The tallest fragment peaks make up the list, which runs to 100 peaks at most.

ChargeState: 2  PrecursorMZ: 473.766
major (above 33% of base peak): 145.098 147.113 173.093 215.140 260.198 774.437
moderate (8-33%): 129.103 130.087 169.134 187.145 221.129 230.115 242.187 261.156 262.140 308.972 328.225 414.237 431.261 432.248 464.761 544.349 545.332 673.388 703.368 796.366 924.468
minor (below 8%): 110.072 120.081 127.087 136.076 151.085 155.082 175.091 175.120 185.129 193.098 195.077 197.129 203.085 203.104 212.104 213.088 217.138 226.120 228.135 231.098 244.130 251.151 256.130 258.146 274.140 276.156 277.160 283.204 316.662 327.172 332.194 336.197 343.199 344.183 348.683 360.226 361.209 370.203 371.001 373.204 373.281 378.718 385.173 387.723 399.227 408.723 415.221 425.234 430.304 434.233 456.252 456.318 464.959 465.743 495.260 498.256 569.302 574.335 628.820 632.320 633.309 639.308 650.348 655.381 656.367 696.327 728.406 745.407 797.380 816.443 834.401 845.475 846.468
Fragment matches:
145.098: a2
774.437: y7
173.093: b2
147.113: y1
129.103: y1-H2O
545.332: y5
673.388: y6
414.237: y8-H2O++
464.761: parent-H2O++
432.248: y4
262.140: y2
130.087: y1-NH3
845.475: y8
378.718: y7-H2O++
656.367: y6-NH3
343.199: y3-H2O
274.140: b3
415.221: y4-NH3
244.130: y2-H2O
361.209: y3
256.130: b3-H2O
387.723: y7++
399.227: int. LAVN[+0.9840]
155.082: b2-H2O
344.183: y3-NH3
385.173: b4-NH3
498.256: b5-NH3
Assignment: TATQLAVN[+0.9840]K (fairly confident) / TATQ[+0.9840]LAVNK (doubtful)
Theoretical neutral mass: 945.5131 Da
Intensity explained: 43%
Protein: T-complex protein 1 subunit eta (CCT7, Q99832)
Position in protein: 127-135
Precursor neutral mass: 945.517 Da
Stretches of unproven order: none

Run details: The specimen is from Homo sapiens. Proteins were subjected to digestion with trypsin. Fragmentation type: HCD.